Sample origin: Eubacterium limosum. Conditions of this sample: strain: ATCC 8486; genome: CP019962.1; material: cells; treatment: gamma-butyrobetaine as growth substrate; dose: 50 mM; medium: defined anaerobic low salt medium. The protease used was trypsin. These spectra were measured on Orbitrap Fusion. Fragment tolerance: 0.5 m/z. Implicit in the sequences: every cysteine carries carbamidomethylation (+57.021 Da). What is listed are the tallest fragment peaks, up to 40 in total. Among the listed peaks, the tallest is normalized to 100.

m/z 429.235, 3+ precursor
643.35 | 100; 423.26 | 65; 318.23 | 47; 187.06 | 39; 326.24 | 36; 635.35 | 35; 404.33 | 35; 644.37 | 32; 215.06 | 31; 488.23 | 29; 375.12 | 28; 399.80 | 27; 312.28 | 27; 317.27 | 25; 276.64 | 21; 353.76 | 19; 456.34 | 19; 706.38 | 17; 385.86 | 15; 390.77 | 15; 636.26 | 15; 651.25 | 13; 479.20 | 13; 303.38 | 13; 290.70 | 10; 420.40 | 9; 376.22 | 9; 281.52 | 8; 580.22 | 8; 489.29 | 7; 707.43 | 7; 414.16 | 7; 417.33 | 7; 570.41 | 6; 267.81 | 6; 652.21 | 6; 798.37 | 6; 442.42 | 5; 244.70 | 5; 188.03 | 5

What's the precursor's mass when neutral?
1284.683 Da, which is the difference m/z − 1.00728 multiplied by 3.

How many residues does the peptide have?
12 amino acid residues.

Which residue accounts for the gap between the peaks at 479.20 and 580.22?
The residue matching the gap of 101.02 is threonine (T), residue mass 101.05.

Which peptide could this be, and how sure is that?
#1 GNHGITAFIVEK | almost certain, 99%

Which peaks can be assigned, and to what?
423.26 is p-H2O(3+) | 318.23 is y5(2+) | 326.24 is b7(2+) | 635.35 is y5 | 404.33 is y7(2+) | 488.23 is y4 | 375.12 is y3 | 399.80 is b8(2+) | 317.27 is b7-H2O(2+) | 353.76 is y6(2+) | 456.34 is b9(2+) | 706.38 is y6 | 390.77 is b8-H2O(2+) | 636.26 is y5+i | 651.25 is b7 | 479.20 is b5 | 290.70 is b6(2+) | 376.22 is y3+i | 580.22 is b6 | 707.43 is y6+i | 570.41 is b11(2+) | 652.21 is b7+i | 798.37 is b8 | 244.70 is y4(2+)